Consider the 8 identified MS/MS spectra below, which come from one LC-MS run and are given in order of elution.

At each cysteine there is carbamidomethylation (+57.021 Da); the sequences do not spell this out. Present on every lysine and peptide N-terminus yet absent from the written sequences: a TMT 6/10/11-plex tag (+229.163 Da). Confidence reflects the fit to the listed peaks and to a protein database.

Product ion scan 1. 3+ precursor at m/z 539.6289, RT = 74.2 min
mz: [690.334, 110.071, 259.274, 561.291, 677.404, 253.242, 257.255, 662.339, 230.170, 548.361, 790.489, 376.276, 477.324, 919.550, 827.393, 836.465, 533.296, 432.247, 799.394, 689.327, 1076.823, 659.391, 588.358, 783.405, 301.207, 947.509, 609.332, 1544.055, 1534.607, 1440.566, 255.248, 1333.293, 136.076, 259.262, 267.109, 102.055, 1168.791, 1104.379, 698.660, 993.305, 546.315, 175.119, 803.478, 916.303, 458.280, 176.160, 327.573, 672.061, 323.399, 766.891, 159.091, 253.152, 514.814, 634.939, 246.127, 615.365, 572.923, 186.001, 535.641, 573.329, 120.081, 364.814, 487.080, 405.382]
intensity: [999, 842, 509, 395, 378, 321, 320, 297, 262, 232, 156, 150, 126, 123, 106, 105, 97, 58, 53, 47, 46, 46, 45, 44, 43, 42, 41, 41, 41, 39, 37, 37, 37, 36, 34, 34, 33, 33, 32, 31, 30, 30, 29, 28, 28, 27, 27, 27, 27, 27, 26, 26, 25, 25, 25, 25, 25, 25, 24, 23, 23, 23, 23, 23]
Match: AMEEHLEATK - 99%
Stretches of unproven order: none
Fragment matches: 102.055 is E immonium, 110.071 is H immonium, 230.170 is cleaved tag, 267.109 is internal EH, 301.207 is b1, 376.276 is y1, 432.247 is b2, 477.324 is y2, 533.296 is a3, 548.361 is y3, 561.291 is b3, 659.391 is y4-H2O, 662.339 is a4, 677.404 is y4, 690.334 is b4, 790.489 is y5, 799.394 is a5, 827.393 is b5

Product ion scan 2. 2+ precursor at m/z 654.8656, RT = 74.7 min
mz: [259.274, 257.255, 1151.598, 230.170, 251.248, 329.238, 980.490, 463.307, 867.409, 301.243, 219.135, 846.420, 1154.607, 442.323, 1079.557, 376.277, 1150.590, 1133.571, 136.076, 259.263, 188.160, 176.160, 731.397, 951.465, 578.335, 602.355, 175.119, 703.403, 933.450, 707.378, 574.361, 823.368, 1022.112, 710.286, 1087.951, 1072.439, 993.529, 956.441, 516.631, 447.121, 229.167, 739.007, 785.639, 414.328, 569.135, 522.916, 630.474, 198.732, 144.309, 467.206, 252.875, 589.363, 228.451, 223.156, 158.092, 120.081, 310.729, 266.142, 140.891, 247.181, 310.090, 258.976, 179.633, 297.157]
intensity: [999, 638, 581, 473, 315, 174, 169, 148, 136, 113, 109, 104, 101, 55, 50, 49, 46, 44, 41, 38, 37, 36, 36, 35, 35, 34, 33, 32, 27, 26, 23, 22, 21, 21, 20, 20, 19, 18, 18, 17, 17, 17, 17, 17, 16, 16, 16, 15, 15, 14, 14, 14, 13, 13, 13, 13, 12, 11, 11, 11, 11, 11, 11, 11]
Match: VICEDSK - 99%
Stretches of unproven order: none
Fragment matches: 230.170 is cleaved tag, 301.243 is a1, 329.238 is b1, 376.277 is y1, 414.328 is a2, 442.323 is b2, 463.307 is y2, 574.361 is a3, 578.335 is y3, 602.355 is b3, 703.403 is a4, 707.378 is y4, 731.397 is b4, 846.420 is b5, 867.409 is y5, 933.450 is b6, 980.490 is y6

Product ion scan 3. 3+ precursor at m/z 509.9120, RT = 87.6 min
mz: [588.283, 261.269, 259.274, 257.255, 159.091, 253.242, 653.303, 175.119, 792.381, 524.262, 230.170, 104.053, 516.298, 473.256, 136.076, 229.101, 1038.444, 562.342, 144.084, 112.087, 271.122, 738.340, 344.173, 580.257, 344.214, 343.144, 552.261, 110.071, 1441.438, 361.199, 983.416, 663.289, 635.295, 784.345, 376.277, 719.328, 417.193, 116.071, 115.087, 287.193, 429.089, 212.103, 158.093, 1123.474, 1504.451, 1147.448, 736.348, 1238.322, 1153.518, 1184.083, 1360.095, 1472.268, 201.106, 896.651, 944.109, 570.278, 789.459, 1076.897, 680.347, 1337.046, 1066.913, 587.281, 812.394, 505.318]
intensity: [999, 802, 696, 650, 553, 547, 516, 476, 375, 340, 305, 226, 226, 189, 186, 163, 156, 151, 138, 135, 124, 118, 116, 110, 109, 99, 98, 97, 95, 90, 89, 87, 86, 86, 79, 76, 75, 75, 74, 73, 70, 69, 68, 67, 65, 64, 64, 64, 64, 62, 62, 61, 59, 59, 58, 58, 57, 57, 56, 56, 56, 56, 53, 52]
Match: GGEDMREYWR - 99%
Stretches of unproven order: none
Fragment matches: 104.053 is M immonium, 112.087 is R-NH3 immonium, 136.076 is Y immonium, 158.093 is y1-NH3, 159.091 is W immonium, 175.119 is y1, 230.170 is cleaved tag, 287.193 is b1, 344.173 is y2-NH3, 344.214 is b2, 361.199 is y2, 417.193 is internal MRE, 473.256 is b3, 524.262 is y3, 570.278 is b4-H2O, 580.257 is internal MREY, 588.283 is b4, 635.295 is y4-H2O, 653.303 is y4, 719.328 is b5, 792.381 is y5-NH3, 1038.444 is y7-NH3

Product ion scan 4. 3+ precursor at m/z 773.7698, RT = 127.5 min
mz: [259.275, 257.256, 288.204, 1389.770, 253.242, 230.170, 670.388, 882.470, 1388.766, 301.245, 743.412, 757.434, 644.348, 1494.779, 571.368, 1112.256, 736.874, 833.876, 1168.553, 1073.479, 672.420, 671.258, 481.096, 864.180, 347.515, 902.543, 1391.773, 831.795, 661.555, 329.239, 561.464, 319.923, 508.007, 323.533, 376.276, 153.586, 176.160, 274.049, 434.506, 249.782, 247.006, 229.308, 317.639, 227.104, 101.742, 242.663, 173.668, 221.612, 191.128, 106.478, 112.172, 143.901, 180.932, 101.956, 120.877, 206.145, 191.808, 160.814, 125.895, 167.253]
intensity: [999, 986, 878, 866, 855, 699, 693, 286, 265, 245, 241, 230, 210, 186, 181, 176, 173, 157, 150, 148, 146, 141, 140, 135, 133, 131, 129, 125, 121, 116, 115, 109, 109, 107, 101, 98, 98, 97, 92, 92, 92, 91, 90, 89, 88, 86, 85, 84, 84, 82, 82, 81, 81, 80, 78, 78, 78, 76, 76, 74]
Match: VIEEGPEPKPDLPGDLR - 90%
Stretches of unproven order: I2-E3, E4-G5, P6-K9, P10-D11, L12-D15, L16-R17
Fragment matches: 230.170 is cleaved tag, 288.204 is y2, 301.245 is a1, 329.239 is b1, 571.368 is b3, 670.388 is y6, 757.434 is b5, 882.470 is y8

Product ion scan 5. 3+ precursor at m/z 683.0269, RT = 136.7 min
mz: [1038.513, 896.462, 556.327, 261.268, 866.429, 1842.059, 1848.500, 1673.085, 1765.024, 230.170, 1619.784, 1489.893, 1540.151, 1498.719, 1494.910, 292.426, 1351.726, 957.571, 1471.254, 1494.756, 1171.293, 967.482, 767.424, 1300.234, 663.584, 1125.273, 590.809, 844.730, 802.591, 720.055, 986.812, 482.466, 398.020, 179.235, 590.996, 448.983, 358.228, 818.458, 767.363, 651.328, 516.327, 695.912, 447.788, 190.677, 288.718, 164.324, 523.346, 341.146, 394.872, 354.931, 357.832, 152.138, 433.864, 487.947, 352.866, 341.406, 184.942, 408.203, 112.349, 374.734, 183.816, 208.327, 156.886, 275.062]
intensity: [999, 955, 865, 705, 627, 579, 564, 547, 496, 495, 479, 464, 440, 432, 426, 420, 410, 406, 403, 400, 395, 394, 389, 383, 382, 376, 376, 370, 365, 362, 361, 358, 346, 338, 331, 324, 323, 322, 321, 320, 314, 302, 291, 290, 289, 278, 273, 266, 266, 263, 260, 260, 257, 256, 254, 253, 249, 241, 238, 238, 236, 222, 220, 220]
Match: QPTPNELATVSNYVER - 99%
Stretches of unproven order: P2-T3, P4-N5, S11-R16
Fragment matches: 230.170 is cleaved tag, 358.228 is b1, 556.327 is b3, 767.363 is y6, 767.424 is b5, 866.429 is y7, 896.462 is b6, 967.482 is y8, 1038.513 is y9

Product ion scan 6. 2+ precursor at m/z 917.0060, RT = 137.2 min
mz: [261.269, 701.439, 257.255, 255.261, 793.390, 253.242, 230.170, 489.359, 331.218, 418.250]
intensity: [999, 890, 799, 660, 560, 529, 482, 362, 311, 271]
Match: TSPYDEPIPDLK - 90%
Stretches of unproven order: P3-D5, E6-I8, P9-D10, L11-K12
Fragment matches: 230.170 is cleaved tag, 331.218 is b1, 418.250 is b2, 489.359 is y2, 701.439 is y4, 793.390 is b5

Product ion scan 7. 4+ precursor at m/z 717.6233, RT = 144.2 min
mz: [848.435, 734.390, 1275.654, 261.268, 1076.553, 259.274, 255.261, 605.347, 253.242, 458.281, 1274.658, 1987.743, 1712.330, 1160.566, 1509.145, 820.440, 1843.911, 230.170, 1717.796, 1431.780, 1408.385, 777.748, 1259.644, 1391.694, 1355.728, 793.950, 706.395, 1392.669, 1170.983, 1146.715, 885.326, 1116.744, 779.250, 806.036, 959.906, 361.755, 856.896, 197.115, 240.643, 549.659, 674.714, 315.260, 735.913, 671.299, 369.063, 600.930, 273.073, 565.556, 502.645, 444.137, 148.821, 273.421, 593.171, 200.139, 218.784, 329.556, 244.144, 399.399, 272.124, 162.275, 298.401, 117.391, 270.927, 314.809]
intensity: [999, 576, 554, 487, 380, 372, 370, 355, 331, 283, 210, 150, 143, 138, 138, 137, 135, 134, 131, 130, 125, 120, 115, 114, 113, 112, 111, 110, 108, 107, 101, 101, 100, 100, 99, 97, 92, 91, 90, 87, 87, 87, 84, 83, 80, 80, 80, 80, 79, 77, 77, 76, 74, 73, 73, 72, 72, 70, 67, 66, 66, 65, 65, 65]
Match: IDFENIDISCPNNEEDKK - 90%
Stretches of unproven order: I1-D2, I6-D7, I8-C10, P11-K18
Fragment matches: 230.170 is cleaved tag, 315.260 is a1, 458.281 is b2, 605.347 is b3, 706.395 is a4, 734.390 is b4, 820.440 is a5, 848.435 is b5, 1076.553 is b7, 1259.644 is b9-NH3, 1431.780 is y8

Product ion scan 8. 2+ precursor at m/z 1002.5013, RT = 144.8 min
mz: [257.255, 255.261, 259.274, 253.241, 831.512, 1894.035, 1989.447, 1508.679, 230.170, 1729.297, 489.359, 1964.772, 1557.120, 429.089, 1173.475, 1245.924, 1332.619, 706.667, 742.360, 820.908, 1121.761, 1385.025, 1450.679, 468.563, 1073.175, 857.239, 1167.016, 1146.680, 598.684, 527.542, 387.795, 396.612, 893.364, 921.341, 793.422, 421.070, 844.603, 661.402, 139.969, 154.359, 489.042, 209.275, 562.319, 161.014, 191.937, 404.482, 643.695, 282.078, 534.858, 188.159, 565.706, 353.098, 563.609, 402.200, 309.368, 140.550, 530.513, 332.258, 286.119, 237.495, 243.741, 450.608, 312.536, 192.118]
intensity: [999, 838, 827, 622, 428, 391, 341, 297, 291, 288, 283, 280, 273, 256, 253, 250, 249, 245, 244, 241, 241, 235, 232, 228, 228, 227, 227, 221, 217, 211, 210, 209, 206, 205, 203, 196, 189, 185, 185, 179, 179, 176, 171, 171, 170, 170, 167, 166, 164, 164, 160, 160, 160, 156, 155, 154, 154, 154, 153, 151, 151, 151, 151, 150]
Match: SFYDSNDDGIGDLK - 90%
Stretches of unproven order: S1-D4, S5-D8, G9-I10, G11-D12, L13-K14
Fragment matches: 230.170 is cleaved tag, 489.359 is y2, 661.402 is y4, 742.360 is b4, 831.512 is y6

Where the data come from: Origin (species): Mytilus galloprovincialis. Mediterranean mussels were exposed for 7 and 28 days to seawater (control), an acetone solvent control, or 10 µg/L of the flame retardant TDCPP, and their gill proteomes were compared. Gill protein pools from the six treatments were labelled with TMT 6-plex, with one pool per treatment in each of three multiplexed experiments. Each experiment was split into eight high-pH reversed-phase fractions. Sample conditions: run type: fraction series; material: gills; mixed conditions: control, solvent control (acetone) and TDCPP 10 µg/L at 7 and 28 days; extract: high pH reversed-phase peptide fraction; fraction: fraction 3. The digest was prepared with trypsin. These spectra were measured on LTQ Orbitrap Elite.